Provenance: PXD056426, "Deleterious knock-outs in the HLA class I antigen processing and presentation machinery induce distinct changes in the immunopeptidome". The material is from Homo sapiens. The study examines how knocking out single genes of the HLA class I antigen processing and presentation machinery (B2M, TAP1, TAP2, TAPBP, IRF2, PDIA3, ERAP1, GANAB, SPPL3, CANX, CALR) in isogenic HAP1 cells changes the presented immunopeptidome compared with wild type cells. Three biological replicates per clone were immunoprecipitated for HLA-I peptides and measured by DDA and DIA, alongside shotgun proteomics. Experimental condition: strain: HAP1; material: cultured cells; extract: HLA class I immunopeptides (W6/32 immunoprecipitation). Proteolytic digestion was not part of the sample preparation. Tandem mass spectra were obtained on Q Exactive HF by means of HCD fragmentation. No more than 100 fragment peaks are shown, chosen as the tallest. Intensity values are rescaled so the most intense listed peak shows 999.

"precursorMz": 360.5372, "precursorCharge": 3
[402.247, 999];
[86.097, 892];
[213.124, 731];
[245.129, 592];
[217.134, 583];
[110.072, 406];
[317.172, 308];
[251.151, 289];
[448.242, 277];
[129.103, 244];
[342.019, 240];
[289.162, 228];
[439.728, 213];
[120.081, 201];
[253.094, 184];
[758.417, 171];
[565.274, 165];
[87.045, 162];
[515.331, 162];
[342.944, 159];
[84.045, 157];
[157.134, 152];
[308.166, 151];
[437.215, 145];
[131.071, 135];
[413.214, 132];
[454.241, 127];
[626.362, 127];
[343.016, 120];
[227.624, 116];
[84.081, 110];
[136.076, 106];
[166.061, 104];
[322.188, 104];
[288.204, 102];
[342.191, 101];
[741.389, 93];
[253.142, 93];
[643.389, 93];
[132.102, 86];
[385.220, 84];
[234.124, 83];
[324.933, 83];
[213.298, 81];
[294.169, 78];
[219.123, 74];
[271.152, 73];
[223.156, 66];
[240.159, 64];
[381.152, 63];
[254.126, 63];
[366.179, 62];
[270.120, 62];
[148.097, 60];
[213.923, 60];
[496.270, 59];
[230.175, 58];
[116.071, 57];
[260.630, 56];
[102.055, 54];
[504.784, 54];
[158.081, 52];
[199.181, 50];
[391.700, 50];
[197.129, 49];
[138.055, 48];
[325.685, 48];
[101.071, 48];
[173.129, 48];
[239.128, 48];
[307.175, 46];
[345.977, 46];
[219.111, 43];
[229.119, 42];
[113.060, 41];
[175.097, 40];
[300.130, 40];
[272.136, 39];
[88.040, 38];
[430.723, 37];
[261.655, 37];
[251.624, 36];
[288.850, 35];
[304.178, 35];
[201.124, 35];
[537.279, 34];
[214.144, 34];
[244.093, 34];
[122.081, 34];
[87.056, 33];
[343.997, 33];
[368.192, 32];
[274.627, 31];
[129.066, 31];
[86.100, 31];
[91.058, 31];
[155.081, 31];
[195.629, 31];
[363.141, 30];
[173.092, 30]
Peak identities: 132.10 [y1] | 288.20 [y2] | 402.25 [y3] | 515.33 [y4] | 643.39 [y5] | 758.42 [y6] | 448.24 [y7 2+] | 504.78 [y8 2+] | 322.19 [b3] | 437.22 [b4] | 219.11 [b4 2+] | 565.27 [b5] | 385.22 [y3-NH3] | 626.36 [y5-NH3] | 741.39 [y6-NH3] | 439.73 [y7-NH3 2+] | 496.27 [y8-NH3 2+] | 304.18 [b3-H2O] | 274.63 [b5-NH3 2+] | 157.13 [a2] | 537.28 [a5] | 366.18 [LHD internal] | 381.15 [HDQ internal] | 84.05 [immonium Q-NH3] | 86.10 [immonium L/I] | 87.06 [immonium N] | 88.04 [immonium D] | 101.07 [immonium Q] | 110.07 [immonium H]
Ranked matches: {"ALHDQLNRL": "99%"}
Modifications: none; Formula: C46H78N16O14; Calculated monoisotopic mass: 1078.5883 Da; Share of listed intensity explained: 40%; Bond coverage: 8 of 8; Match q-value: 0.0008; Protein match: snRNA-activating protein complex subunit 5 (SNAPC5, O75971)